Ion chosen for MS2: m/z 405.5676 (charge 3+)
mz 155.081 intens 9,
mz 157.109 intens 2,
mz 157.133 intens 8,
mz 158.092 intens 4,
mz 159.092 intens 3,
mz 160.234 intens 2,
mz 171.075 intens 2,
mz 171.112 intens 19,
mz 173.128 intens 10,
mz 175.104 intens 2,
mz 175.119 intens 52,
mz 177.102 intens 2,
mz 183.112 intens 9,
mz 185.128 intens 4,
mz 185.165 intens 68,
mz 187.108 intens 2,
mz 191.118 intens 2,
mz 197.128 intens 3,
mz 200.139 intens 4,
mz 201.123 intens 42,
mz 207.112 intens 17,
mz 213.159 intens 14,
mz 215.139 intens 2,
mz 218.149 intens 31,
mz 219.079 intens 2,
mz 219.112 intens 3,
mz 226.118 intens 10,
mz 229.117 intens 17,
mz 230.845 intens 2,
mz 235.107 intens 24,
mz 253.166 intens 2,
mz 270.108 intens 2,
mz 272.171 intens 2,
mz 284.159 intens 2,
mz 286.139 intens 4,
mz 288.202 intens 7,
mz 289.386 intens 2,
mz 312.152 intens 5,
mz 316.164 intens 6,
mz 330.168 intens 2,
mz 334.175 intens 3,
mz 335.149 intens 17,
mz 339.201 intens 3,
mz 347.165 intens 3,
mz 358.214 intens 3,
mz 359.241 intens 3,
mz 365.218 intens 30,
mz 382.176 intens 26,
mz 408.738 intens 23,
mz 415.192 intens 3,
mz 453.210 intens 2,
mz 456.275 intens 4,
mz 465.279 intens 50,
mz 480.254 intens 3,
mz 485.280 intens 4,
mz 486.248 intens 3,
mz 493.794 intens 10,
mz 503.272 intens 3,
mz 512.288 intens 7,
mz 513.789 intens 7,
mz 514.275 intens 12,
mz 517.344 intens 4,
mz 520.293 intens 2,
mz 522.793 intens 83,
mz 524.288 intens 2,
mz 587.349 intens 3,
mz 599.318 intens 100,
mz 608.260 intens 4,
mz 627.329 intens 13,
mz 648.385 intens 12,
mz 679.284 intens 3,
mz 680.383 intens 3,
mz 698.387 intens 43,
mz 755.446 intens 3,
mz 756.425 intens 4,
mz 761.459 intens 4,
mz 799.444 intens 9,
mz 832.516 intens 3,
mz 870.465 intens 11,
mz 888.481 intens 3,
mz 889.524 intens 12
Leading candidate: GLDLTVLRGDR
Reliability: confident, 99%
Also possible: none found
Modified residues: none | Intensity explained: 52% | Protein: ABC transporter, ATP-binding protein (SPO2488, Q5LQK1) | Protein positions: 300-310 | Species: Ruegeria pomeroyi | Neutral mass: 1213.681 Da | Order taken from the database: G1-L2, V6-L7, G9-D10
Ion assignments:
* 157.109 = y1-18
* 158.092 = y1-17
* 171.112 = b2
* 173.128 = internal-TV-28
* 175.119 = y1
* 183.112 = internal-TV-18
* 185.165 = internal-VL-28
* 197.128 = internal-LT-18
* 201.123 = internal-TV
* 213.159 = internal-VL
* 215.139 = internal-LT
* 229.117 = internal-LD
* 286.139 = b3
* 312.152 = internal-DLT-18
* 330.168 = internal-DLT
* 347.165 = y3
* 358.214 = y6^2
* 408.738 = y7^2
* 456.275 = y8-18^2
* 465.279 = y8^2
* 503.272 = y4
* 513.789 = y9-18^2
* 514.275 = y9-17^2
* 522.793 = y9^2
* 698.387 = y6-17
* 799.444 = y7-17

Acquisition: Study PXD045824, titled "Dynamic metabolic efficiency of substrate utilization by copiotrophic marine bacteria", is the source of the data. Species in the dataset: Alteromonas macleodii and Ruegeria pomeroyi DSS-3. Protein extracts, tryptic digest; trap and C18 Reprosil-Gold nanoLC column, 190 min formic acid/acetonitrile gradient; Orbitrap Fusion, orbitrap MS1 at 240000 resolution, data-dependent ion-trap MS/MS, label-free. The sample: strain: DSS-3; material: cells; medium: acetate. Proteolysis: trypsin. Mass spectrometer: Orbitrap Fusion.